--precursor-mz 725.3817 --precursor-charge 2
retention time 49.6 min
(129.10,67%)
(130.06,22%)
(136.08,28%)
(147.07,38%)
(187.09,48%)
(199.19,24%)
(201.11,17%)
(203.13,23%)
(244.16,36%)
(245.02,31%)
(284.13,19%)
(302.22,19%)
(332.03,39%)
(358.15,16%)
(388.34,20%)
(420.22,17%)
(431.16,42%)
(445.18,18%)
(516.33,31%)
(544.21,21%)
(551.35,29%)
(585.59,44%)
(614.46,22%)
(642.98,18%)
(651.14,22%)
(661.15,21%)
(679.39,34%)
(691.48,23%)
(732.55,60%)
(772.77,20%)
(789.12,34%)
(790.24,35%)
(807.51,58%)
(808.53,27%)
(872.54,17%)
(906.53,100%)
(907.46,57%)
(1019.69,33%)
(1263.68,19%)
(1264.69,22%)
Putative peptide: VSDEIVQQYQIK, very high, 99%
Theoretical neutral mass: 1448.7511 Da; Matched intensity: 54%; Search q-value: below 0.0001; Protein match: Mediator of RNA polymerase II transcription subunit 13 (Med13, Q5SWW4); Protein positions: 667-678; Species: Mus musculus; Observed mass: 1448.749 Da; Residues whose order the peaks leave open: V1-S2, Q10-I11
Identified fragments:
147.07 y1
388.34 y3
551.35 y4
679.39 y5
807.51 y6
906.53 y7
1019.69 y8
1263.68 y10
187.09 b2
302.22 b3
431.16 b4
544.21 b5
129.10 y1-H2O
284.13 b3-H2O
516.33 a5
136.08 Imm-Y
808.53 y6 iso1
907.46 y7 iso1

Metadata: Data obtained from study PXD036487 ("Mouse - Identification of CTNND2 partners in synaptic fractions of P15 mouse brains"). This one is from Mus musculus. Recorded for this sample: strain: Swiss; material: brain synaptic membrane fraction; time: postnatal day 15. The protease here was trypsin. For these measurements the instrument was Orbitrap Fusion and fragmentation was done by HCD. Expect fragment mass errors of up to 0.5 m/z.